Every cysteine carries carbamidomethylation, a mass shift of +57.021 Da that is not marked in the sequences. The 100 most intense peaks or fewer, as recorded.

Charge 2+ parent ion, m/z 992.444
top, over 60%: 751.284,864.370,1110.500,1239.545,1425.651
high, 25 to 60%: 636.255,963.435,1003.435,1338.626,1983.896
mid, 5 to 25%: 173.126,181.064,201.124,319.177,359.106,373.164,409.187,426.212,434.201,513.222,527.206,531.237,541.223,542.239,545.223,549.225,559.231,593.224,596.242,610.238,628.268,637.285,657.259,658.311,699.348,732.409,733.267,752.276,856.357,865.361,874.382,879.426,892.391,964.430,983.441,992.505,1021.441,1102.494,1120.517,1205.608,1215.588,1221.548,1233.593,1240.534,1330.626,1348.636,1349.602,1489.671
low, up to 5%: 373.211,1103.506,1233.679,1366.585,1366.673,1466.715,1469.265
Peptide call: SLGDGESVEFVIDSDDSGR
Conf.: confident, 99%
Alternative assignments: none found
Modifications: none | Theoretical neutral mass: 1982.8705 Da | Cleavages seen: 12 of 18 | Protein: Glycine-rich protein (CEY00_Acc07127, A0A2R6RHM4) | Position in protein: 48-66 | Protein's organism: Actinidia chinensis | Precursor neutral mass: 1982.873 Da | Residues the ladder does not order: S1-L2, G3-E6, S17-R19
Ions assigned:
173.126 a2
201.124 b2
319.177 y3
434.201 y4
531.237 a6
541.223 b6-18
549.225 y5
559.231 b6
628.268 b7-18
636.255 y6
733.267 y7-18
751.284 y7
856.357 b9-18
864.370 y8
874.382 b9
892.391 y17^2
963.435 y9
964.430 y9 iso1
983.441 prec-18^2
1003.435 b10-18
1021.441 b10
1102.494 b11-18
1103.506 b11-18 iso1
1110.500 y10
1120.517 b11
1205.608 a12
1215.588 b12-18
1221.548 y11-18
1233.593 b12
1239.545 y11
1330.626 b13-18
1338.626 y12
1348.636 b13
1425.651 y13

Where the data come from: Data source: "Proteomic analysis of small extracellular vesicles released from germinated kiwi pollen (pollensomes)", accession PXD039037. The specimen is from Actinidia chinensis. The digest was prepared with trypsin. Measurements were performed with TripleTOF 6600 as the instrument.